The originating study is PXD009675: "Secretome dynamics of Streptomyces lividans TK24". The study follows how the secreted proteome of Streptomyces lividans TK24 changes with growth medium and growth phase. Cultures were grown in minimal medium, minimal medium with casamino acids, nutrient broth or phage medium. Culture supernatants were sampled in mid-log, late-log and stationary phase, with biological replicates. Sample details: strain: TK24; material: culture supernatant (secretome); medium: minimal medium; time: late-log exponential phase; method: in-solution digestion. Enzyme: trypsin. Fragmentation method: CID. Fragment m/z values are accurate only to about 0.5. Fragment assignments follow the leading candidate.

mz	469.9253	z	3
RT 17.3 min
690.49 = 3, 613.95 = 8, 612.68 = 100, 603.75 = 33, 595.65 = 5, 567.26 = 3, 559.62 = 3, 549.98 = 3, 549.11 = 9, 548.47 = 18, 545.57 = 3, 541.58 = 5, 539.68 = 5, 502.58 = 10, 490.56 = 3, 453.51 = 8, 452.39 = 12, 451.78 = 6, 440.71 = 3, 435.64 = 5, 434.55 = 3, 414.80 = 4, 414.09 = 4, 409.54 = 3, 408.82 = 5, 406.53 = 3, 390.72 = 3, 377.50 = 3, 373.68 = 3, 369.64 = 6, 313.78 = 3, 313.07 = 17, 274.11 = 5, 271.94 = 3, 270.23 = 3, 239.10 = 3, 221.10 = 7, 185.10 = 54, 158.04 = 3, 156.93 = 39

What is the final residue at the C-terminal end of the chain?
It is arginine (R).

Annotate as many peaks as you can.
m/z 274.11: y2
m/z 548.47: y9++
m/z 612.68: y10++
m/z 185.10: b2
m/z 313.07: b3
m/z 414.09: b4
m/z 549.11: a5
m/z 156.93: a2 or y1-H2O

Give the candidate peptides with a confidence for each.
AIQTYSNKEVVR, 0.98

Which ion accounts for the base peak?
m/z 612.68 is identified as y10++, representing the last 10 residues (QTYSNKEVVR), charge 2+.

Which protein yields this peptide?
YncI copper-binding domain-containing protein (SLIV_18485, A0ABM5R2R8), residues 143 to 154.

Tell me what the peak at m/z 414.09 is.
The peak at m/z 414.09 belongs to b4, i.e. the first 4 residues (AIQT), charge 1+.

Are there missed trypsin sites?
It contains 1, located after K8.